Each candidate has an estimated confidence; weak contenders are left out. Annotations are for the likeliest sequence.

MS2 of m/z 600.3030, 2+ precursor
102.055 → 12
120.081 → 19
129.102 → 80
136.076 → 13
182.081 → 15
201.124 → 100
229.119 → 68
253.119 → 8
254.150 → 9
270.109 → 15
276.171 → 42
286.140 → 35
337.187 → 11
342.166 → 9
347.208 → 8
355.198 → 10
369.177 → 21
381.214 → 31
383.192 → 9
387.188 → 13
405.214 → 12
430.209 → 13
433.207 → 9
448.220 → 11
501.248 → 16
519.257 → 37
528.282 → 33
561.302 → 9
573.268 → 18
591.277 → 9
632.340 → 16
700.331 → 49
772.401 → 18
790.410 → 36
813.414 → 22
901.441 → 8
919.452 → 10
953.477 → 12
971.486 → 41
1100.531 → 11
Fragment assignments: 182.08 is y1 +Y | 253.12 is y2 +A | 381.21 is y3 +K | 528.28 is y4 +F | 700.33 is y6 +GD | 813.41 is y7 +I | 971.49 is y9 +GT | 1100.53 is y10 +E | 229.12 is b2 +VE | 286.14 is b3 +G | 387.19 is b4 +T | 953.48 is y9-H2O | 369.18 is b4-H2O | 501.25 is b10-NH3^2 | 201.12 is a2 | 276.17 is int(FK) | 347.21 is int(FKA) | 433.21 is int(IGDF) | 448.22 is int(GDFK) | 102.06 is E immonium | 120.08 is F immonium | 136.08 is Y immonium
Interpretation: VEGTIGDFKAY, very high
Molecular formula: C55H82N12O18 | Calculated mass: 1198.5870 Da | Intensity explained: 64% | Bonds covered: 9 of 10 | Residues the ladder does not order: G6-D7

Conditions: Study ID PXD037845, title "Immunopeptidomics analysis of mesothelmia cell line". Derived from Homo sapiens. Keep in mind that nobody digested this sample with a protease before measuring it. The measurements were made on Orbitrap Fusion.